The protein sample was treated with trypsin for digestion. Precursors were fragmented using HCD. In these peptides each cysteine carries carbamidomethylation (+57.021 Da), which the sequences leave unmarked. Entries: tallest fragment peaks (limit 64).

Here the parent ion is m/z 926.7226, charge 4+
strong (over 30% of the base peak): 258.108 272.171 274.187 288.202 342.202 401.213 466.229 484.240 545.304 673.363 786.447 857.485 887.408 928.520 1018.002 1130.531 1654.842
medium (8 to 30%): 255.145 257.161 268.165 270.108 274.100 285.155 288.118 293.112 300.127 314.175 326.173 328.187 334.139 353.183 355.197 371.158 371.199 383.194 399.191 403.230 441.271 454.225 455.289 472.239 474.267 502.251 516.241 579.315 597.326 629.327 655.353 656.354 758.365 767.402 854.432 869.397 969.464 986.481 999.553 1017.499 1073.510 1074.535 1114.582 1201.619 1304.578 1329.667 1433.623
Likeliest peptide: ESALTIGEALEATSYTVGQKPVEQSDAAAIQAAEVR (prob. 0.90)
Modifications: none | Calculated monoisotopic mass: 3702.8588 Da | Error: +0.7 ppm | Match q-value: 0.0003 | Neutral mass: 3702.861 Da
Interpreted peaks:
mz,ion
673.363,y6
786.447,y7
857.485,y8
274.187,y2
545.304,y5
484.240,b5-H2O
1654.842,y16
258.108,int EQ
928.520,y9
474.267,y4
270.108,b3-H2O
288.118,b3
999.553,y10
1201.619,y12
403.230,y3
597.326,b6-H2O
326.173,int PVE
285.155,int VGQ
383.194,b4-H2O
854.432,b9-H2O
257.161,y2-NH3
655.353,y6-H2O
502.251,b5
1329.667,y13